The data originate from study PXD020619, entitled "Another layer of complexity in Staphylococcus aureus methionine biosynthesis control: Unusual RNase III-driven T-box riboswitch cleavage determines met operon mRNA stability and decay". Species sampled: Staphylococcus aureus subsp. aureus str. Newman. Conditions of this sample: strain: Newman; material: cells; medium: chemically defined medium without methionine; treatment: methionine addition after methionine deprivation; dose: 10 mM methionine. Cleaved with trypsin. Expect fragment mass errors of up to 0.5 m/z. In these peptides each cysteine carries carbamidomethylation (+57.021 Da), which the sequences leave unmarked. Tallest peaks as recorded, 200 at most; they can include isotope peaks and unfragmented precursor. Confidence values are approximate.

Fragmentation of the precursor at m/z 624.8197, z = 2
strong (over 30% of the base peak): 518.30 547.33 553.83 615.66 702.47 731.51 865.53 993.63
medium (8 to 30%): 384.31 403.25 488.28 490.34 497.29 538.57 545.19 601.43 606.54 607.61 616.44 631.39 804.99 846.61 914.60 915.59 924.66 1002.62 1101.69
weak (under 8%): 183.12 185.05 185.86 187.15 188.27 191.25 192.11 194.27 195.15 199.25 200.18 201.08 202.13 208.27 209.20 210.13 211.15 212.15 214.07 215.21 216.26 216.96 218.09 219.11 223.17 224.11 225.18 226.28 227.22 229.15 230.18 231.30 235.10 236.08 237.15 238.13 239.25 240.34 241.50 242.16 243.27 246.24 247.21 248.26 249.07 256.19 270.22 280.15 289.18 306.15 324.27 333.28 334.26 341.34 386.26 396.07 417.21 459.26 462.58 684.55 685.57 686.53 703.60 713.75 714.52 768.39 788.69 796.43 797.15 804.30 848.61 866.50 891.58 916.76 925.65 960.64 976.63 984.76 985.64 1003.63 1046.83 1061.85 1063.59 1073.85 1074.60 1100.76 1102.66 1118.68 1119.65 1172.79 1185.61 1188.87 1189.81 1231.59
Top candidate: AAIQYAIDNNR (confidence 99%)
Theoretical neutral mass: 1247.6258 Da; Mass error: -0.8 ppm; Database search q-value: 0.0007; Protein: Isocitrate dehydrogenase [NADP] (icd, P65099); Location: 202-212; Species: Staphylococcus aureus
Ions assigned: 256.19 (b3), 289.18 (y2), 384.31 (b4), 386.26 (y3-NH3), 403.25 (y3), 488.28 (y8-H2O^2), 497.29 (y8^2), 518.30 (y4), 547.33 (b5), 553.83 (y9^2), 601.43 (b6-NH3), 615.66 (precursor-H2O^2), 631.39 (y5), 684.55 (y6-H2O), 702.47 (y6), 703.60 (y6 13C), 714.52 (b7-NH3), 731.51 (b7), 846.61 (b8), 865.53 (y7), 866.50 (y7 13C), 960.64 (b9), 976.63 (y8-NH3), 993.63 (y8)